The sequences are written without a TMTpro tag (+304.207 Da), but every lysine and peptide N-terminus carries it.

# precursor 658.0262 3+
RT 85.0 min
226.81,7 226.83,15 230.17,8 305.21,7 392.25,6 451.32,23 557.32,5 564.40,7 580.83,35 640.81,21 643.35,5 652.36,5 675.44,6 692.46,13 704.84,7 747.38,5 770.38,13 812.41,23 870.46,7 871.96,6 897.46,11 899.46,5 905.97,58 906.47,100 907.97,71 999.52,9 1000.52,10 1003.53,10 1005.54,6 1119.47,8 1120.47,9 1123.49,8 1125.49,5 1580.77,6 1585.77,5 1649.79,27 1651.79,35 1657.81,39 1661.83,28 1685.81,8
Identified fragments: 451.32 (y1), 564.40 (y2), 692.46 (y3), 580.83 (y7++), 392.25 (b1), 812.41 (b5), 675.44 (y3-NH3), 652.36 (precursor-NH3+++), 305.21 (cleaved tag)
Candidate: STFGDLFADQLK, carrying a sodium ion in place of a proton (+21.982 Da) at an undetermined site (40%); something unlisted (60%)

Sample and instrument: enzyme=trypsin. Measurements were performed with Orbitrap Fusion Lumos as the instrument.